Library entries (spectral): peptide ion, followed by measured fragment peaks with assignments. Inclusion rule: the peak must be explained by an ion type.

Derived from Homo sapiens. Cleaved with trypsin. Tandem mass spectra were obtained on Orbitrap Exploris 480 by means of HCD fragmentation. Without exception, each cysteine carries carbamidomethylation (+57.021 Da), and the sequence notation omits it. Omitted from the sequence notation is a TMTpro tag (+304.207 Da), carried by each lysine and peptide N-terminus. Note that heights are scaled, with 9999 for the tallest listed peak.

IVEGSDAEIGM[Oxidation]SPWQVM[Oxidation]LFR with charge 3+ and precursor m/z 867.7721
120.08   6362 "immonium F"
159.09   2603 "immonium W"
175.12   4687 "y(1)"
201.09   1707 "AE internal"
284.14   1594 "PW internal"
305.21   2526 "intact tag"
322.19   1482 "y(2)"
412.20   1260 "PWQ internal"
418.30   5303 "b(1)"
517.37   6047 "b(2)"
518.31   1267 "y(4)-64"
546.78   1494 "y(8)^2"
582.31   1601 "y(4)"
617.37   1386 "y(5)-64"
646.41   4411 "b(3)"
681.37   1657 "y(5)"
703.43   2020 "b(4)"
745.43   1483 "y(6)-64"
790.46   1462 "b(5)"
809.43   2195 "y(6)"
905.49   7486 "b(6)"
931.52   1355 "y(7)-64"
976.52   3694 "b(7)"
995.50   1290 "y(7)"
1028.57   6241 "y(8)-64"
1077.57   1428 "a(8)"
1092.56   3755 "y(8)"
1105.57   9999 "b(8)"
1115.60   2808 "y(9)-64"
1179.60   1653 "y(9)"
1218.65   1809 "b(9)"
1319.65   2938 "y(11)-64"
Assignment confidence: 99%

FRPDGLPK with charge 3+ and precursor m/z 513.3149
120.08   1323 "immonium F"
274.69   2342 "y(2)^2"
304.69   1608 "b(2)^2"
305.21   2135 "intact tag"
410.73   7738 "b(4)^2"
439.25   1521 "b(5)^2"
451.32   3037 "y(1)"
495.79   1187 "b(6)^2"
548.37   9999 "y(2)"
591.36   2660 "b(2)-17"
718.48   2710 "y(4)"
803.43   1441 "b(4)-17"
820.46   2715 "b(4)"
860.46   2720 "b(5)-17"
930.55   1319 "y(6)"
962.57   3053 "a(6)"
990.57   2270 "b(6)"
Assignment confidence: 99%

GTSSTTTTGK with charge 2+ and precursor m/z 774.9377
305.21   8332 "intact tag"
362.24   5070 "b(1)"
451.32   6470 "y(1)"
463.28   4085 "b(2)"
508.34   9999 "y(2)"
550.31   3987 "b(3)"
609.39   8791 "y(3)"
637.35   5077 "b(4)"
710.44   7826 "y(4)"
738.39   7840 "b(5)"
765.93   5428 "precursor-18^2"
811.49   6838 "y(5)"
839.44   7327 "b(6)"
912.54   5057 "y(6)"
940.49   6099 "b(7)"
999.56   5306 "y(7)"
1041.54   6140 "b(8)"
1086.60   2943 "y(8)"
1187.64   2797 "y(9)"
Assignment confidence: 99%